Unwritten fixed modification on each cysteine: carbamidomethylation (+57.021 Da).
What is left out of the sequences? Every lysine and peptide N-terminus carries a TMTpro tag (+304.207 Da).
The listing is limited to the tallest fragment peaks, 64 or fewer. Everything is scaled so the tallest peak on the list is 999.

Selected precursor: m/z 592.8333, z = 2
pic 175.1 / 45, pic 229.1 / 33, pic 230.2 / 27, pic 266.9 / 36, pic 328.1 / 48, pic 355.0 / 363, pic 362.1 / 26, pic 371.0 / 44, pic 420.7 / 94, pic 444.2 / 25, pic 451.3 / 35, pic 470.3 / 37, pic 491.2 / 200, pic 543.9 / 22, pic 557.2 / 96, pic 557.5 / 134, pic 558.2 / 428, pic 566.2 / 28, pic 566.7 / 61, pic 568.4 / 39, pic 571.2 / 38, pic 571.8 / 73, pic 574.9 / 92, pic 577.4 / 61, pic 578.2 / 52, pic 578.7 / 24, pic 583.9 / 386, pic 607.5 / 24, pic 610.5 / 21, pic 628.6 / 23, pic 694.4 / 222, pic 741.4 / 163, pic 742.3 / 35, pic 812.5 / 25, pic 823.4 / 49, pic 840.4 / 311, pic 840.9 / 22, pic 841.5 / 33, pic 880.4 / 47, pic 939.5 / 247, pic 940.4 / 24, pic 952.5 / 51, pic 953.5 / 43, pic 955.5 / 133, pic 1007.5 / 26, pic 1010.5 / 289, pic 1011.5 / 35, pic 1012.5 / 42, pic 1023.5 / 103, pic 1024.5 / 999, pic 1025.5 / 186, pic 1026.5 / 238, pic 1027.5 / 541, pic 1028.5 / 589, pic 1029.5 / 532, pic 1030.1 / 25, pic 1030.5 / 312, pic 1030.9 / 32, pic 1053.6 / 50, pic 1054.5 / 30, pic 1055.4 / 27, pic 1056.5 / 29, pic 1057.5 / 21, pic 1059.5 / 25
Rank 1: GESYVVAR
Confidence: 99%
Chemical formula: C46[13C]7H86N12[15N]2O16
Share of listed intensity explained: 26%
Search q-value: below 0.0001
Observed mass: 1183.652 Da
Order not shown by the fragments: none
Ion assignments: [(175.1, "y1+"), (229.1, "y2-NH3+"), (328.1, "y3-NH3+"), (444.2, "y4+"), (491.2, "b2+"), (583.9, "p-H2O++"), (607.5, "y5+"), (694.4, "y6+"), (741.4, "b4+"), (742.3, "b4+ 13C"), (823.4, "y7+"), (840.4, "b5+"), (939.5, "b6+"), (940.4, "b6+ 13C"), (1010.5, "b7+"), (1011.5, "b7+ 13C")]

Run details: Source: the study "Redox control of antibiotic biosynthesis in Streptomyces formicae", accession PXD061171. The sample analysed here came from Streptomyces formicae. Experimental condition: material: whole-cell biomass; medium: SFM agar; time: 5 days growth. Peptides were produced with trypsin as the protease. Instrument = Orbitrap Eclipse; fragmentation = CID. Low-resolution MS/MS; allow 0.5 m/z on fragment masses.